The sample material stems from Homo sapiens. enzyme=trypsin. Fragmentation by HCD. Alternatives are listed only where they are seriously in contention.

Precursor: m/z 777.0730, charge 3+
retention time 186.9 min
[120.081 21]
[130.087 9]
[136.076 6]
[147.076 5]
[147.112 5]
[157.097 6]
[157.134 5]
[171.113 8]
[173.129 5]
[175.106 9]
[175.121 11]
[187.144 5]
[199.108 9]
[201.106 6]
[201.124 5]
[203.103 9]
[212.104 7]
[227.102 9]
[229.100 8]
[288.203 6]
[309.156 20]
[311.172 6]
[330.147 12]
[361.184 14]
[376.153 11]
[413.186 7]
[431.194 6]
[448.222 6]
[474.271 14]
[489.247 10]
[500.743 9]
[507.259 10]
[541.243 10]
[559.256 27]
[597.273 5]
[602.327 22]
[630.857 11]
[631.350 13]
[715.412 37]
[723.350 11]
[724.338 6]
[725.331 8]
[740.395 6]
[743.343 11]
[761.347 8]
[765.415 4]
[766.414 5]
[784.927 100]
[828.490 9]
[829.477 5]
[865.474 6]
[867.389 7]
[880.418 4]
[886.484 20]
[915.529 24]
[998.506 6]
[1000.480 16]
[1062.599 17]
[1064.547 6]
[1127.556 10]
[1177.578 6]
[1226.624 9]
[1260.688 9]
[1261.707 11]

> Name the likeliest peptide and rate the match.
1. TTPMTTQPPNPTFSLLQIGQ[Deamidated]R | high

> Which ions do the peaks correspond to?
175.121 -> y(1) | 361.184 -> y(3) | 474.271 -> y(4) | 602.327 -> y(5) | 715.412 -> y(6) | 828.490 -> y(7) | 915.529 -> y(8) | 1062.599 -> y(9) | 1260.688 -> y(11) | 630.857 -> y(11)++ | 784.927 -> y(14)++ | 203.103 -> b(2) | 431.194 -> b(4) | 761.347 -> b(7) | 413.186 -> b(4)-H2O | 743.343 -> b(7)-H2O | 175.106 -> a(2) | 171.113 -> IG internal | 173.129 -> SL-CO internal | 199.108 -> TP internal | 201.106 -> PM-CO internal | 201.124 -> SL internal | 212.104 -> PN internal | 229.100 -> PM internal | 309.156 -> PPN internal | 330.147 -> TPM internal | 507.259 -> PPNPT internal | 559.256 -> PMTTQ internal | 120.081 -> Imm-F